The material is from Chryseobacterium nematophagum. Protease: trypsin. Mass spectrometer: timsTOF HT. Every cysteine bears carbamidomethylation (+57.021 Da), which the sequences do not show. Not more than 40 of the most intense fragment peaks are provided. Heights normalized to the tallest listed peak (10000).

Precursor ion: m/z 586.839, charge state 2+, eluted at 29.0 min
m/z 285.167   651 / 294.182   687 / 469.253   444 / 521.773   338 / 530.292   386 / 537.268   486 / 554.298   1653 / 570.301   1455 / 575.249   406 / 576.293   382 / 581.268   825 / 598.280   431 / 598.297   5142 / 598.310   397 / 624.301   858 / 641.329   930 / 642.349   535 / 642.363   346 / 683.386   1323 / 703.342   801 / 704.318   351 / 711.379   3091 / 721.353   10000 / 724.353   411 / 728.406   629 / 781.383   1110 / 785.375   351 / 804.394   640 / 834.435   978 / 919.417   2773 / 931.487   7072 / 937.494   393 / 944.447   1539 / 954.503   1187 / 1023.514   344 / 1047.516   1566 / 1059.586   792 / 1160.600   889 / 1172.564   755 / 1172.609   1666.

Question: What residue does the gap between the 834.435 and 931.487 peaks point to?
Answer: The spacing comes out at 97.052. That corresponds to proline (P), residue mass 97.053.

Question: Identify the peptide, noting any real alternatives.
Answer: LKPIPSFNEK
Chance of being right: 0.99

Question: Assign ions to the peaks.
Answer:
530.292  y9++
537.268  y4+
575.249  int PSFNE
624.301  y5+
703.342  y6-H2O+
704.318  y6-NH3+
721.353  y6+
834.435  y7+
931.487  y8+
1059.586  y9+
Likely co-fragmented peptide: QRPSEIKDYSPYFK, 3+, precursor 586.63. Ions: b2+ 285.167, y2+ 294.182, b4+ 469.253, y4+ 554.298, b5+ 598.297, y5+ 641.329, b6+ 711.379, y6+ 804.394, y7+ 919.417, b8+ 954.503, y8+ 1047.516, y9+ 1160.600